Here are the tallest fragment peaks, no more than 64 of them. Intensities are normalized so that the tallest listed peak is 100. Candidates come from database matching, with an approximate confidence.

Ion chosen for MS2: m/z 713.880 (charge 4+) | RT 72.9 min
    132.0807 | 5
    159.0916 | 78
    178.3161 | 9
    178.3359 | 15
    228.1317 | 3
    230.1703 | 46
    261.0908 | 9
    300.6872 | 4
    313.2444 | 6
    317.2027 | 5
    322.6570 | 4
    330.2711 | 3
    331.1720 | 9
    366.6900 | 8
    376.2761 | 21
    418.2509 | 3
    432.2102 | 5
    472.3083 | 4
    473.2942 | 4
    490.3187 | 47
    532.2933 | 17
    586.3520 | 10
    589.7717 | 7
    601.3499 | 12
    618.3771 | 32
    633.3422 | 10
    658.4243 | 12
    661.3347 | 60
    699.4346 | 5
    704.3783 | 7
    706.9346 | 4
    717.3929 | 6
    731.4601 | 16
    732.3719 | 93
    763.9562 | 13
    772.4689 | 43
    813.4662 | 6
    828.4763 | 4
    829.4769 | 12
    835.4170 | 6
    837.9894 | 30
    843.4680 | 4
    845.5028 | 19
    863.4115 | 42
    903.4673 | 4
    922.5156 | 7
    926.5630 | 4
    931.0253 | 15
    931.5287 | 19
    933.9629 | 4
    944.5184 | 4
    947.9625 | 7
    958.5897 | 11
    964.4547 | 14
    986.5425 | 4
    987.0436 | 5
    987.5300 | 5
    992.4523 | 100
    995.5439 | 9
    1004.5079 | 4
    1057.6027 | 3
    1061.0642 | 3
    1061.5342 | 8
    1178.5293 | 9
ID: [TMT6plex]-STNEAMEWMNNK[TMT6plex]LNLQNK[TMT6plex]
How sure: 99%
Could also be: -
Molecular formula: C114[13C]12H205N30[15N]3O37S2; Theoretical neutral mass: 2851.4929 Da; Intensity explained: 89%; Cleavages seen: 16 of 17; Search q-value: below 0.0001; Protein match: Heat shock 70 kDa protein 4 (HSPA4, P34932); Protein positions: 737-754; Taxon: Homo sapiens; Measured neutral mass: 2851.491 Da; Order not fixed by the main ion series: none
Assigned peaks:
y1: 376.28
y2: 490.32
y3: 618.38
y4: 731.46
y5: 845.50
y6: 958.59
y7^2: 658.42
y9^2: 772.47
y10^2: 837.99
y11^2: 931.03
y12^2: 995.54
y13^2: 1061.06
b1: 317.20
b2: 418.25
b3: 532.29
b4: 661.33
b5: 732.37
b6: 863.41
b7: 992.45
b8: 1178.53
b12^2: 947.96
b13^2: 1004.51
b14^2: 1061.53
y2-H2O: 472.31
y2-NH3: 473.29
y3-NH3: 601.35
y5-NH3: 828.48
y8-NH3^2: 706.93
y9-NH3^2: 763.96
y10-NH3^2: 829.48
y11-NH3^2: 922.52
y12-H2O^2: 986.54
y12-NH3^2: 987.04
a4: 633.34
a5: 704.38
a6: 835.42
a7: 964.45
internal ME: 261.09
internal NNK[TMT6plex]: 586.35
internal NNK[TMT6plex]L: 699.43
internal MNNK[TMT6plex]: 717.39
immonium W: 159.09
cleaved tag: 230.17
y11^2 13C: 931.53

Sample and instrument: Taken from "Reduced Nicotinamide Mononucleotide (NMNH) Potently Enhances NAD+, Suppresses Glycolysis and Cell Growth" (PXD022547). The sample originates from Homo sapiens. Sample conditions: material: cultured cells. Proteolysis: trypsin. Instrument used: Orbitrap Fusion Lumos. Fragmentation used: HCD.